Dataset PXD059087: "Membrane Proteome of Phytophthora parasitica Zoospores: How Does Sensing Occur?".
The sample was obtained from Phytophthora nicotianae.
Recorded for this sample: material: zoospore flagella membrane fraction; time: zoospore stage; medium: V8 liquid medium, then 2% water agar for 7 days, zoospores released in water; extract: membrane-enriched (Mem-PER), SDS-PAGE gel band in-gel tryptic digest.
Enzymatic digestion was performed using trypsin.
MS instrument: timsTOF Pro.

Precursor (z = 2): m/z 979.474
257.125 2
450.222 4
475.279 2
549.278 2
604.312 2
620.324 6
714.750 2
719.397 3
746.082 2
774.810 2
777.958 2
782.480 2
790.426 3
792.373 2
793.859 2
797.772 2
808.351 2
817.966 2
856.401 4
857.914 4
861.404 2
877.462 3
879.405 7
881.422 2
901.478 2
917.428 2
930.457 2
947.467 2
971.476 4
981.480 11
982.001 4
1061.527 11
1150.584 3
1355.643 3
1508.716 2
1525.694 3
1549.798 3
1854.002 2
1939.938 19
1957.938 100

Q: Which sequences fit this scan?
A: VFGAGATGM[+15.9949]AW[+15.9949]SAVAVSESK, 0.90

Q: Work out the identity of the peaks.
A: 257.13 internal GAGA; 450.22 y4+; 549.28 y5+; 604.31 b7+; 620.32 y6+; 719.40 y7+; 790.43 y8+; 792.37 y16++; 808.35 b9+; 856.40 y18++; 861.40 b10-H2O+; 877.46 y9+; 879.41 b10+; 947.47 prec-CH4SO++; 1061.53 y10-H2O+; 1150.58 y11+; 1508.72 b16+; 1957.94 prec+

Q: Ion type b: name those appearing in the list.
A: b7, b9, b10 and b16.

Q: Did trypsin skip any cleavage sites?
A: It has none.

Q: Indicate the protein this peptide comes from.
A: Uncharacterized protein (AM587_10004340, A0A0W8CW84), residues 2782 to 2801; it is shared, with other genes numbering 4.